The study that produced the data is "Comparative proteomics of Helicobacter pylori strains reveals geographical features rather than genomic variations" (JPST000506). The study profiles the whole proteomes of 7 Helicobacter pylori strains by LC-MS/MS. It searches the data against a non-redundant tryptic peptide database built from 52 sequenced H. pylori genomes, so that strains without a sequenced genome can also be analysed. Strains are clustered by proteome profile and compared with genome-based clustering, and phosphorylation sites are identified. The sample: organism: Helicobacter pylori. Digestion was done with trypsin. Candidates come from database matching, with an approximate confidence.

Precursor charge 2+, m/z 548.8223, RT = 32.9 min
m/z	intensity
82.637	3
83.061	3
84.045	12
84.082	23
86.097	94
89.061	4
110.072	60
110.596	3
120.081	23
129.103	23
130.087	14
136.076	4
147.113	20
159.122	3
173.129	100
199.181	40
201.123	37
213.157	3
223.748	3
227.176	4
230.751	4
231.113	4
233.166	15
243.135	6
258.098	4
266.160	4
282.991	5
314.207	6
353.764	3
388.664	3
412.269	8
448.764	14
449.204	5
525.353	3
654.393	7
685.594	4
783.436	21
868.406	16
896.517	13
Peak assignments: 147.11 is y1, 412.27 is y3, 525.35 is y4, 654.39 is y5, 783.44 is y6, 896.52 is y7, 448.76 is y7(2+), 201.12 is b2, 314.21 is b3, 129.10 is y1-H2O, 130.09 is y1-NH3, 173.13 is a2, 199.18 is internal LL-CO, 227.18 is internal LL, 243.14 is internal LE, 266.16 is internal HK, 84.05 is imm. E-H2O, 84.08 is imm. K-NH3, 86.10 is imm. L/I, 110.07 is imm. H
ID: SLLEEIHKK
Assignment confidence: secure, 99%
Modified residues: none; Theoretical neutral mass: 1095.6288 Da; Precursor error: +1.1 ppm; Bonds covered: 6 of 8; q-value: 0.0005; Observed mass: 1095.630 Da; Order taken from the database: S1-L2, H7-K8